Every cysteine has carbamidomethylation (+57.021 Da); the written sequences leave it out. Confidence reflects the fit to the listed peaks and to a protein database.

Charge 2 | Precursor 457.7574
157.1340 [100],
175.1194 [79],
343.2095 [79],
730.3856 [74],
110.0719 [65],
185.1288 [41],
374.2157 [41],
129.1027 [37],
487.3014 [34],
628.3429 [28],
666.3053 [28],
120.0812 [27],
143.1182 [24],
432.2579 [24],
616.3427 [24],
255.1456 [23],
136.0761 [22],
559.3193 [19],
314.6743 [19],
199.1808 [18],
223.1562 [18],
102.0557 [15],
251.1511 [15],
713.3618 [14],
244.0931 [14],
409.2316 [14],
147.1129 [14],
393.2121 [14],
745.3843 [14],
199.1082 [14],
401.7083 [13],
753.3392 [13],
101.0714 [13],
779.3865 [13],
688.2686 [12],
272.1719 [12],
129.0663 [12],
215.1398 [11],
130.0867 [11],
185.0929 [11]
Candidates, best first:
- ALNEIAQR | 55%
- ALNEQIAR | 45%
The evidence is split between these peptides.
Precursor neutral mass: 913.500 Da
Marked peaks, assuming the first:
101.07: Imm-Q
102.06: Imm-E
157.13: a2
175.12: y1
185.13: b2
374.22: y3
487.30: y4
616.34: y5
713.36: y6-NH3
730.39: y6

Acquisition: Peptides were generated by digestion with trypsin. Instrument = Q Exactive; fragmentation = HCD.